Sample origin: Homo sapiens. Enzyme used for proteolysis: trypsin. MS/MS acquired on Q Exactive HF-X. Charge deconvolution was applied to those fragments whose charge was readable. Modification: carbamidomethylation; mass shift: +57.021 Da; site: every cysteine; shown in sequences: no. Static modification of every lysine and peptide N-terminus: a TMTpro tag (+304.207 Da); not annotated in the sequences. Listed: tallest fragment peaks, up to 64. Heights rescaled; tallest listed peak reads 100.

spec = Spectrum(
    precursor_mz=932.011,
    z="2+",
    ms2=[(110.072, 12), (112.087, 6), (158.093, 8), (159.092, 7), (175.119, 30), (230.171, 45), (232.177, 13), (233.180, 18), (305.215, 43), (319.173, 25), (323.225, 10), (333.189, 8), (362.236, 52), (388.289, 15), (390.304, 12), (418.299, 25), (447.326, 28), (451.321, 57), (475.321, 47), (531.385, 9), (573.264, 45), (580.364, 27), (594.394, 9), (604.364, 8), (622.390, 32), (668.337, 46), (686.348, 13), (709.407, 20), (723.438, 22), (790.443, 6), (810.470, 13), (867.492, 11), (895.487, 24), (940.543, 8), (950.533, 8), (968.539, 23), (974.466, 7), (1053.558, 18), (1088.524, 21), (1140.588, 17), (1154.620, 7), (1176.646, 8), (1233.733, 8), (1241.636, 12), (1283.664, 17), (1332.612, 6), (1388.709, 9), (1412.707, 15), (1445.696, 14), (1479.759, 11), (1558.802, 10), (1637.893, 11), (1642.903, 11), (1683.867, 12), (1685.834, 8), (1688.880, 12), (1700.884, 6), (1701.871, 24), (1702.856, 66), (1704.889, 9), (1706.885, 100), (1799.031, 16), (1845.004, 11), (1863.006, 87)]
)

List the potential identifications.
GIFTSGTWEEK, probability 0.99

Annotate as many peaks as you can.
mz,ion
451.321,y1
580.364,y2
709.407,y3
895.487,y4
1053.558,y6
1140.588,y7
1241.636,y8
1388.709,y9
362.236,b1
475.321,b2
622.390,b3
723.438,b4
810.470,b5
867.492,b6
968.539,b7
1154.620,b8
1283.664,b9
1412.707,b10
686.348,y9-NH3++
950.533,b7-H2O
447.326,a2
594.394,a3
940.543,a7
159.092,immonium W
305.215,cleaved tag

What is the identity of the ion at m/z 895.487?
m/z 895.487 is assigned as y4, that is, the last 4 residues (WEEK), charge 1+.

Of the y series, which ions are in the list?
y1, y2, y3, y4, y6, y7, y8 and y9.

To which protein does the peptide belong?
Rab3 GTPase-activating protein catalytic subunit (RAB3GAP1, Q15042), residues 51 to 61.